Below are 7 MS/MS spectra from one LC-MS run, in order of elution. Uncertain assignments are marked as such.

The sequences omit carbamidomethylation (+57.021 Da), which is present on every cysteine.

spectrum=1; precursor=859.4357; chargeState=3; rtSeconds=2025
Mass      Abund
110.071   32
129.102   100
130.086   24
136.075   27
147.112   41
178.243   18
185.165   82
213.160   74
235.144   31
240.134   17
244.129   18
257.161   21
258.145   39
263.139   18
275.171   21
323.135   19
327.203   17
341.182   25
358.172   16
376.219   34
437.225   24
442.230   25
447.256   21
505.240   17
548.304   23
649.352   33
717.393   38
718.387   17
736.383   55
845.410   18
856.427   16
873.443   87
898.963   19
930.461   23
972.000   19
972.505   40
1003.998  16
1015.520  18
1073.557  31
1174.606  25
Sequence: VLNDKFGITD[-18.0106]GLM[+15.9949]TTVHSTTATQK
Estimated probability: 0.60
Other possibilities: VLNDKFGIT[-18.0106]DGLM[+15.9949]TTVHSTTATQK (0.30)
Too few site-determining ions to place the modification firmly.
Ions assigned for the first candidate: 147.112 y1, 275.171 y2, 376.219 y3, 447.256 y4, 548.304 y5, 649.352 y6, 736.383 y7, 873.443 y8, 437.225 y8^2+, 972.505 y9, 1073.557 y10, 1174.606 y11, 845.410 y16^2+, 930.461 y18^2+, 1003.998 y19^2+, 213.160 b2, 327.203 b3, 442.230 b4, 717.393 b6, 129.102 y1-H2O, 130.086 y1-NH3, 257.161 y2-H2O, 258.145 y2-NH3, 972.000 y19-CH4SO^2+, 185.165 a2, 244.129 DK internal, 358.172 NDK internal, 505.240 NDKF internal, 110.071 imm. H

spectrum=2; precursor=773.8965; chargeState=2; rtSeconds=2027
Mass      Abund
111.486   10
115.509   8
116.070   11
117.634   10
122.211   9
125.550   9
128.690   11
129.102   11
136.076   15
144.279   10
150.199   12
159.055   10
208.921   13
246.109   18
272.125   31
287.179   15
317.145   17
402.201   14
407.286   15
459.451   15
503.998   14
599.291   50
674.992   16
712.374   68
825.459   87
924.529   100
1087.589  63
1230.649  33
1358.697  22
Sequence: STGAE[+14.0157]YVILGHSE[+14.0157]R
Estimated probability: 0.90
Other possibilities: none close
Ions assigned: 599.291 y5, 712.374 y6, 825.459 y7, 924.529 y8, 1087.589 y9, 1230.649 y10, 1358.697 y12, 246.109 b3, 317.145 b4, 272.125 GAE[+14.0157] internal, 136.076 imm. Y

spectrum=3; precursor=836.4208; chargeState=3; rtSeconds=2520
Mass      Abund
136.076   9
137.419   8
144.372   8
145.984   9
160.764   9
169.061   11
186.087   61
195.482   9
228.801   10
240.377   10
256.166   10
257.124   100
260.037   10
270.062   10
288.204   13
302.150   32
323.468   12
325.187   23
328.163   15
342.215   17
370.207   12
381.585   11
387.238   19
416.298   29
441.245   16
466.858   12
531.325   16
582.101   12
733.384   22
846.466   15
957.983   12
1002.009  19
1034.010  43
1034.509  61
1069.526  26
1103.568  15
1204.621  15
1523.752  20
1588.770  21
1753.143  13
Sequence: ANAIAPGFIETAM[+15.9949]TQQ[+0.9840]LSDDIRK
Estimated probability: 0.50
Other possibilities: ANAIAPGFIETAM[+15.9949]TQ[+0.9840]QLSDDIRK (0.40); ANAIAP[+15.9949]GFIETAMTQ[+0.9840]QLSDDIRK (0.10)
Too few site-determining ions to place the modification firmly.
Ions assigned for the first candidate: 416.298 y3, 531.325 y4, 733.384 y6, 846.466 y7, 1103.568 y9, 1204.621 y10, 1034.010 y18^2+, 1069.526 y19^2+, 186.087 b2, 257.124 b3, 370.207 b4, 441.245 b5, 1002.009 y18-CH4SO^2+, 169.061 b2-NH3, 342.215 a4, 256.166 AIA internal, 302.150 PGF internal, 1034.509 y18^2+ isotope

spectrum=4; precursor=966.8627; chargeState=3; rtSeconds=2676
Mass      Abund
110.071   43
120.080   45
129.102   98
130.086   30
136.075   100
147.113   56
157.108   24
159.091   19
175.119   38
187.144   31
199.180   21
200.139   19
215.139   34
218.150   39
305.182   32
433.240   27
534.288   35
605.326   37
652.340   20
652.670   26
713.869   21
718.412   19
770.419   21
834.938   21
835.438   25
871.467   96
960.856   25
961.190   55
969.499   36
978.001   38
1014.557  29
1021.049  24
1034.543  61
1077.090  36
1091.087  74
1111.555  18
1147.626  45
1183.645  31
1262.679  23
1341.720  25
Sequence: RPFIVE[+14.0157]DERGNVIEANTLIIATGASAK
Estimated probability: 0.65
Other possibilities: RPFIVED[+14.0157]ERGNVIEANTLIIATGASAK (0.15)
Too few site-determining ions to place the modification firmly.
Ions assigned for the first candidate: 147.113 y1, 218.150 y2, 305.182 y3, 433.240 y5, 534.288 y6, 605.326 y7, 718.412 y8, 1014.557 y20^2+, 871.467 b7, 713.869 b12^2+, 770.419 b13^2+, 834.938 b14^2+, 978.001 b17^2+, 1034.543 b18^2+, 1091.087 b19^2+, 1147.626 b20^2+, 129.102 y1-H2O, 130.086 y1-NH3, 200.139 y2-H2O, 960.856 p-H2O^3+, 961.190 p-NH3^3+, 187.144 TL-CO internal, 215.139 TL internal, 120.080 imm. F, 835.438 b14^2+ isotope

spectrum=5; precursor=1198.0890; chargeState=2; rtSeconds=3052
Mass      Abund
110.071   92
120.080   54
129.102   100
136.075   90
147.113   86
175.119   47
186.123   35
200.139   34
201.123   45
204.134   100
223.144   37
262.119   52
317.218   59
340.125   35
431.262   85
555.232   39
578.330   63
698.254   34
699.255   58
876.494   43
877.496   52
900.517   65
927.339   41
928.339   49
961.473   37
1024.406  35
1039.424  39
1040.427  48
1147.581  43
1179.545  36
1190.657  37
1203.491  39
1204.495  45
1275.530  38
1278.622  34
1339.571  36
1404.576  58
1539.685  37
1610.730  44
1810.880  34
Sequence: no reliable match

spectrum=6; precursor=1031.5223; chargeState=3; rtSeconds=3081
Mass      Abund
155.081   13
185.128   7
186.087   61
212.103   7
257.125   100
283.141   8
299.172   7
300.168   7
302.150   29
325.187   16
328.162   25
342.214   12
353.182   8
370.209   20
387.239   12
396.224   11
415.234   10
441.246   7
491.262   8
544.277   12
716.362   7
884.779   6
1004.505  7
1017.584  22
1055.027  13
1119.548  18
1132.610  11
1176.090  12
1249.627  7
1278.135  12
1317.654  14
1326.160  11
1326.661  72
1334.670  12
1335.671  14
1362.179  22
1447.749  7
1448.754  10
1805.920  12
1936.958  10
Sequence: ANAIAPGFIETAMTQ[+0.9840]QLSDDIRKEWASK
Estimated probability: 0.45
Other possibilities: ANAIAPGFIETAMTQQ[+0.9840]LSDDIRKEWASK (0.45)
Ions assigned for the first candidate: 491.262 y4, 1017.584 y8, 1132.610 y9, 1334.670 y11, 1447.749 y12, 1805.920 y15, 1936.958 y16, 1004.505 y17^2+, 1055.027 y18^2+, 1119.548 y19^2+, 1176.090 y20^2+, 1249.627 y21^2+, 1278.135 y22^2+, 1326.661 y23^2+, 1362.179 y24^2+, 186.087 b2, 257.125 b3, 370.209 b4, 441.246 b5, 302.150 y5-NH3^2+, 1317.654 y11-NH3, 353.182 b4-NH3, 342.214 a4, 155.081 PG internal, 185.128 AI internal, 299.172 NAI internal, 415.234 PGFI internal, 544.277 PGFIE internal, 1335.671 y11 isotope, 1448.754 y12 isotope

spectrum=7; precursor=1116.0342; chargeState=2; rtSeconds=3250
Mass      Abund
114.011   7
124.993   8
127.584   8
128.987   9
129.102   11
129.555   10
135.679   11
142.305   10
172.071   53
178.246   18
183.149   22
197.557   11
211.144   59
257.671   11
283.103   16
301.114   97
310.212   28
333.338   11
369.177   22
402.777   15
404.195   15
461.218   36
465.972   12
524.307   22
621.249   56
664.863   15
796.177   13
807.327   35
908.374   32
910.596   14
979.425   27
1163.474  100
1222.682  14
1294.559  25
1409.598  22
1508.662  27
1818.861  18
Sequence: NGELPLVVDLW[+15.9949]ATWCGPCK
Estimated probability: 0.75
Other possibilities: none close
Ions assigned: 404.195 y3, 461.218 y4, 621.249 y5, 807.327 y6, 908.374 y7, 1294.559 y10, 1409.598 y11, 1508.662 y12, 172.071 b2, 301.114 b3, 129.102 y1-H2O, 1163.474 y9-H2O, 283.103 b3-H2O, 183.149 LP-CO internal, 211.144 LP internal, 310.212 PLV internal, 524.307 PLVVD internal

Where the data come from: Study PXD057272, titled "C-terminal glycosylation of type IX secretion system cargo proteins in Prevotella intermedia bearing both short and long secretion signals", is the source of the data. The material is from Prevotella intermedia ATCC 25611 = DSM 20706. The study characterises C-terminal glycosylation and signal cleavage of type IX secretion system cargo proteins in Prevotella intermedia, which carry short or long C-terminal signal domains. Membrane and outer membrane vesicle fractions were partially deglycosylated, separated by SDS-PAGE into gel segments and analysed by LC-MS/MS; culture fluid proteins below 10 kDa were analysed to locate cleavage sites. Sample conditions: strain: ATCC 25611; medium: brain-heart infusion and tryptic soy broth with hemin, vitamin K and cysteine; time: 24 h growth. Digestion enzyme: trypsin. Data were collected on Orbitrap Fusion Lumos.